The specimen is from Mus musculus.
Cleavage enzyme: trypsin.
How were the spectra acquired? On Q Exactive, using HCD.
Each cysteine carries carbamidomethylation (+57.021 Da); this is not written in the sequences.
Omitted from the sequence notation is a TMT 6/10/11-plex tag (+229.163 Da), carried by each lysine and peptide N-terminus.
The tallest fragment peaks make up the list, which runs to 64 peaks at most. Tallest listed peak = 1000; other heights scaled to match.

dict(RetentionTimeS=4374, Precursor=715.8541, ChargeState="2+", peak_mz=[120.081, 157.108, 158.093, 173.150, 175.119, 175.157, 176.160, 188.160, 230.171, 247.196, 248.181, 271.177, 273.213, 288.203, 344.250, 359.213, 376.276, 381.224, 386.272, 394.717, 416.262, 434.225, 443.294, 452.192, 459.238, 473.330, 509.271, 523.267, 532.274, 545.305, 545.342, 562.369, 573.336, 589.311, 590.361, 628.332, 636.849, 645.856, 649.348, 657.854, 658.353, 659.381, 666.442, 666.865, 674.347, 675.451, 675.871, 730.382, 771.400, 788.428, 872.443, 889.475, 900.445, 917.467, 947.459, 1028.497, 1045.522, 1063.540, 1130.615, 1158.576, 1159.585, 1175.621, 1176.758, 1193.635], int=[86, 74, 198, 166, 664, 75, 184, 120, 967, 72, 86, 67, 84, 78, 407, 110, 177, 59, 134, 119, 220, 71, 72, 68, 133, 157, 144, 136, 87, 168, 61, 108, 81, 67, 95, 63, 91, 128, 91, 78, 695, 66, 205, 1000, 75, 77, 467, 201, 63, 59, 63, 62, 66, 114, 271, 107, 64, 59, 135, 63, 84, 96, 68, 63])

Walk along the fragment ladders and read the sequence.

For precursor m/z 715.8541 and charge 2+: neutral mass 1429.694 Da.

y ladder as read from the C-terminus, with water plus a proton (19.018) as the base:
y1 175.119: +156.101 = R
y2 288.203: +113.084 = L/I
y3 416.262: +128.059 = Q
y4 545.305: +129.043 = E
y5 674.347: +129.042 = E
Whole peptide (MH+) minus the last y ion: 756.35 = a gap, left open

b-ion ladder, read starting at the N-terminus, from a single proton (1.007):
b1 386.272: +385.265 = R with the terminal +229.16
b2 443.294: +57.022 = G
b3 590.361: +147.067 = F

Between the cleavages of b 590.361 and y 674.347, by the precursor mass: 167.00 = S(+79.97)

The matched peptide is RGFS[+79.9663]EEQLR, calculated mass 1429.692 Da. Telling L from I takes more than these masses.

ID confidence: very high
Matched peaks: 120.081 = immonium F; 157.108 = y1-18; 158.093 = y1-17; 175.119 = y1; 230.171 = tag ion; 271.177 = y2-17; 288.203 = y2; 386.272 = b1; 394.717 = b5-98(2+); 416.262 = y3; 443.294 = b2; 459.238 = b6-98(2+); 523.267 = b7-98(2+); 545.305 = y4; 562.369 = a3; 573.336 = b3-17; 590.361 = b3; 659.381 = b4-98; 666.865 = parent-98(2+); 674.347 = y5; 788.428 = b5-98; 917.467 = b6-98; 947.459 = y8-98; 1045.522 = b7-98